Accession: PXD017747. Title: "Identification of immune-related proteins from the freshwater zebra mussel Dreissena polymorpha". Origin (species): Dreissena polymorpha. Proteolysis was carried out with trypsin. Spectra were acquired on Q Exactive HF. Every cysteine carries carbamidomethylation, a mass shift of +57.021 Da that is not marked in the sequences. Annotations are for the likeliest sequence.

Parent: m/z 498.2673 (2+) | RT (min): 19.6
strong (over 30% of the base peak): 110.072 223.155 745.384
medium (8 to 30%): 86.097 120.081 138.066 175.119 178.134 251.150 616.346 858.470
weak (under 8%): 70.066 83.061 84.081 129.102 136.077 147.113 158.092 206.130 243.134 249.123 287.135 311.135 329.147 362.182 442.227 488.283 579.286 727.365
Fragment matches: 175.12 is y1, 488.28 is y4, 616.35 is y5, 745.38 is y6, 858.47 is y7, 251.15 is b2, 579.29 is b5, 158.09 is y1-NH3, 287.14 is y2-NH3, 727.37 is y6-H2O, 362.18 is b3-H2O, 223.16 is a2, 243.13 is int(IE), 311.14 is int(EQA-H2O), 329.15 is int(EQA), 442.23 is int(IEQA), 86.10 is imm L/I, 110.07 is imm H
Call: HIEQAIER
Probability correct: 99%
Chemical formula: C42H70N14O14; Precursor mass error: +0.5 ppm; Bonds covered: 6 of 7; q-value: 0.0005; Source protein: Glutamine synthetase (DPMN_150788, A0A9D4J6N6); Taxon: Dreissena polymorpha; Precursor neutral mass: 994.520 Da; Residues the ladder does not order: I6-E7